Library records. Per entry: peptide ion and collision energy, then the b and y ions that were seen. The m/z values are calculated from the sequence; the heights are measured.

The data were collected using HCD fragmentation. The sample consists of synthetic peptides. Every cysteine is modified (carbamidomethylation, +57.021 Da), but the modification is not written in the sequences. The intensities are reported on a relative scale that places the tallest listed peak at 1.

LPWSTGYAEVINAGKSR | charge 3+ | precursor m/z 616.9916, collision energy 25
211.144: 0.19 [b2]
259.656: 0.02 [y5^2]
262.151: 0.03 [y2]
316.677: 0.05 [y6^2]
373.219: 0.08 [y7^2]
397.223: 0.08 [b3]
422.754: 0.07 [y8^2]
447.267: 0.11 [y4]
484.255: 0.01 [b4]
487.275: 0.03 [y9^2]
518.305: 0.08 [y5]
522.793: 0.04 [y10^2]
585.303: 0.02 [b5]
604.325: 0.03 [y11^2]
632.347: 0.28 [y6]
632.836: 0.20 [y12^2]
683.360: 0.23 [y13^2]
726.876: 0.65 [y14^2]
745.432: 0.13 [y7]
805.388: 0.04 [b7]
819.915: 1.00 [y15^2]
844.500: 0.04 [y8]
868.442: 0.24 [y16^2]
876.425: 0.05 [b8]
973.543: 0.01 [y9]
1005.468: 0.17 [b9]
1044.580: 0.02 [y10]
1104.536: 0.14 [b10]

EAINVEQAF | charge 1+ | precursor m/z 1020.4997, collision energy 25
166.086: 0.08 [y1]
201.087: 0.09 [b2]
237.123: 0.07 [y2]
314.171: 0.11 [b3]
365.182: 0.24 [y3]
428.214: 0.52 [b4]
494.225: 0.16 [y4]
527.282: 1.00 [b5]
593.293: 0.15 [y5]
656.325: 0.54 [b6]
707.336: 0.16 [y6]
784.384: 0.51 [b7]
820.420: 0.14 [y7]
855.421: 0.96 [b8]

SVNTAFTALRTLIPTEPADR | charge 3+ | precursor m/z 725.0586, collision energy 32
175.119: 0.33 [y1]
187.108: 0.06 [b2]
301.151: 0.32 [b3]
393.193: 0.32 [y7^2]
402.198: 0.07 [b4]
458.236: 0.35 [y4]
531.291: 0.06 [b10^2]
581.814: 0.05 [b11^2]
587.278: 0.12 [y5]
634.852: 0.06 [y11^2]
688.326: 0.08 [y6]
691.394: 0.07 [y12^2]
726.912: 0.11 [y13^2]
777.436: 0.24 [y14^2]
785.379: 0.84 [y7]
850.970: 0.43 [y15^2]
886.489: 0.42 [y16^2]
937.013: 1.00 [y17^2]
994.034: 0.13 [y18^2]
1275.706: 0.07 [b12]
1388.790: 0.06 [b13]

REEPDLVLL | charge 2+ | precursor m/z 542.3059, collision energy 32
132.102: 0.12 [y1]
245.186: 0.26 [y2]
314.140: 0.01 [b5^2]
370.682: 0.02 [b6^2]
415.194: 0.05 [b3]
627.273: 0.36 [b5]
740.357: 0.73 [b6]
839.426: 1.00 [b7]
952.510: 0.14 [b8]

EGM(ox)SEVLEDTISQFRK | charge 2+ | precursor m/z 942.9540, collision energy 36
147.113: 0.04 [y1]
187.071: 0.04 [b2]
303.214: 0.06 [y2]
334.107: 0.24 [b3]
421.139: 0.05 [b4]
450.282: 0.09 [y3]
550.181: 0.05 [b5]
578.341: 0.15 [y4]
665.373: 0.41 [y5]
778.457: 0.15 [y6]
879.505: 0.70 [y7]
994.532: 0.49 [y8]
1123.574: 0.81 [y9]
1236.658: 1.00 [y10]
1335.727: 0.52 [y11]
1464.769: 0.04 [y12]
1551.801: 0.13 [y13]

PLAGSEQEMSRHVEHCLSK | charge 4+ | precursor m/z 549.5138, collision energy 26
147.113: 0.04 [y1]
211.144: 0.16 [b2]
234.145: 0.03 [y2]
282.181: 0.04 [b3]
322.663: 0.01 [y5^2]
339.203: 0.01 [b4]
347.229: 0.01 [y3]
387.184: 0.01 [y6^2]
426.235: 0.01 [b5]
436.718: 0.04 [y7^2]
441.875: 0.01 [b12^3]
461.892: 0.02 [y11^3]
474.898: 0.01 [b13^3]
504.906: 0.01 [y12^3]
507.260: 0.02 [y4]
517.912: 0.03 [b14^3]
547.593: 0.04 [y13^3]
555.277: 0.03 [b6]
563.599: 0.01 [b15^3]
590.607: 0.01 [y14^3]
616.942: 0.02 [b16^3]
619.617: 0.04 [y15^3]
626.814: 0.05 [y10^2]
638.625: 0.17 [y16^3]
644.318: 0.04 [y5]
654.637: 0.02 [b17^3]
662.304: 1.00 [y17^3]
662.309: 1.00 [b12^2]
683.336: 0.02 [b7]
683.647: 0.02 [b18^3]
692.335: 0.11 [y11^2]
699.998: 0.28 [y18^3]
711.843: 0.01 [b13^2]
756.856: 0.11 [y12^2]
773.361: 0.04 [y6]
776.365: 0.02 [b14^2]
812.378: 0.04 [b8]
820.885: 0.05 [y13^2]
872.429: 0.01 [y7]
885.406: 0.02 [y14^2]
928.923: 0.02 [y15^2]
957.433: 0.05 [y16^2]
992.952: 0.02 [y17^2]

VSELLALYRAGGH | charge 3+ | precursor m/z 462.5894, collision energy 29
156.077: 0.40 [y1]
187.108: 0.56 [b2]
213.098: 0.10 [y2]
249.133: 0.01 [y5^2]
270.120: 0.07 [y3]
316.150: 0.14 [b3]
330.664: 0.11 [y6^2]
341.157: 0.14 [y4]
387.206: 0.34 [y7^2]
422.725: 0.90 [y8^2]
429.234: 0.05 [b4]
479.267: 1.00 [y9^2]
497.258: 0.19 [y5]
535.809: 0.52 [y10^2]
542.318: 0.01 [b5]
600.330: 0.30 [y11^2]
613.356: 0.01 [b6]
643.846: 0.56 [y12^2]
660.321: 0.59 [y6]
773.405: 0.55 [y7]
844.442: 0.93 [y8]
957.526: 0.34 [y9]
1045.604: 0.01 [b9]
1070.611: 0.06 [y10]

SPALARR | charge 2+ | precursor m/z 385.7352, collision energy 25
175.119: 0.88 [y1]
185.092: 0.31 [b2]
256.129: 0.28 [b3]
258.174: 0.09 [y4^2]
293.693: 0.09 [y5^2]
342.219: 1.00 [y6^2]
369.213: 0.08 [b4]
402.257: 0.12 [y3]
515.341: 0.44 [y4]
586.378: 0.27 [y5]
596.352: 0.43 [b6]

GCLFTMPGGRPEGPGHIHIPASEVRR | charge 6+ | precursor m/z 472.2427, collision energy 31
175.119: 0.18 [y1]
215.648: 0.36 [y3^2]
218.059: 0.33 [b2]
272.156: 0.03 [y7^3]
280.169: 0.01 [y4^2]
323.685: 0.02 [y5^2]
331.143: 0.19 [b3]
331.220: 0.01 [y2]
355.537: 0.14 [y9^3]
359.204: 0.02 [y6^2]
393.232: 0.12 [y10^3]
407.730: 1.00 [y7^2]
430.288: 0.04 [y3]
438.918: 0.12 [y11^3]
464.272: 0.38 [y8^2]
478.212: 0.06 [b4]
490.276: 0.04 [y13^3]
509.283: 0.13 [y14^3]
532.802: 0.75 [y9^2]
579.260: 0.21 [b5]
584.648: 0.05 [y16^3]
589.344: 0.26 [y10^2]
646.363: 0.02 [y5]
655.689: 0.04 [y18^3]
657.873: 0.04 [y11^2]
674.696: 0.20 [y19^3]
686.384: 0.04 [y12^2]
707.047: 0.22 [y20^3]
717.400: 0.03 [y6]
750.727: 0.01 [y21^3]
763.421: 0.02 [y14^2]
814.453: 0.30 [y7]
876.469: 0.01 [y16^2]
927.537: 0.02 [y8]
1064.596: 0.01 [y9]

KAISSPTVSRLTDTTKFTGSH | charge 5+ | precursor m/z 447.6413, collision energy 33
156.077: 1.00 [y1]
200.139: 0.02 [b2]
226.119: 0.02 [y6^3]
243.109: 0.12 [y2]
274.627: 0.01 [y5^2]
300.130: 0.08 [y3]
313.223: 0.03 [b3]
338.674: 0.03 [y6^2]
389.198: 0.02 [y7^2]
400.255: 0.05 [b4]
401.178: 0.14 [y4]
439.722: 0.05 [y8^2]
455.237: 0.05 [y12^3]
484.248: 0.05 [y13^3]
487.287: 0.12 [b5]
517.271: 0.08 [y14^3]
520.286: 0.02 [b15^3]
548.246: 0.14 [y5]
550.953: 0.06 [y15^3]
583.304: 0.04 [y16^3]
676.341: 0.04 [y6]
685.388: 0.06 [b7]
725.868: 0.02 [y13^2]
729.402: 0.01 [b14^2]
775.402: 0.02 [y14^2]
825.926: 0.02 [y15^2]

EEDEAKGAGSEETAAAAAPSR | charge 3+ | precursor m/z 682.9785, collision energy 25
175.119: 0.06 [y1]
259.092: 0.12 [b2]
286.661: 0.02 [y6^2]
322.180: 0.03 [y7^2]
357.698: 0.02 [y8^2]
359.204: 0.37 [y3]
430.241: 0.55 [y4]
501.278: 0.95 [y5]
503.162: 0.03 [b4]
552.228: 0.04 [b11^2]
572.315: 0.98 [y6]
574.199: 0.05 [b5]
616.749: 0.14 [b12^2]
643.352: 1.00 [y7]
667.273: 0.26 [b13^2]
702.294: 0.04 [b6]
702.792: 0.25 [b14^2]
714.389: 0.30 [y8]
737.368: 0.03 [y16^2]
738.310: 0.27 [b15^2]
759.316: 0.04 [b7]
772.887: 0.04 [y17^2]
773.829: 0.15 [b16^2]
809.347: 0.07 [b17^2]
815.437: 0.14 [y9]
830.353: 0.10 [b8]
894.922: 0.08 [y19^2]
974.406: 0.03 [b10]
1103.449: 0.08 [b11]
1333.539: 0.03 [b13]

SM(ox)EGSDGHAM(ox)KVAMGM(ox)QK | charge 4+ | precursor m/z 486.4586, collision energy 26
147.113: 0.05 [y1]
235.075: 0.56 [b2]
364.117: 0.15 [b3]
390.691: 0.03 [y7^2]
421.510: 0.05 [b12^3]
440.879: 0.56 [y12^3]
479.221: 0.33 [y13^3]
479.228: 0.33 [y4]
508.232: 0.09 [y14^3]
527.239: 0.87 [y15^3]
563.774: 0.16 [y10^2]
570.253: 1.00 [y16^3]
610.269: 0.38 [y5]
619.265: 0.17 [y17^3]
632.304: 0.06 [y11^2]
660.815: 0.13 [y12^2]
681.306: 0.66 [y6]
718.328: 0.05 [y13^2]
761.844: 0.04 [y14^2]
780.374: 0.11 [y7]
790.355: 0.12 [y15^2]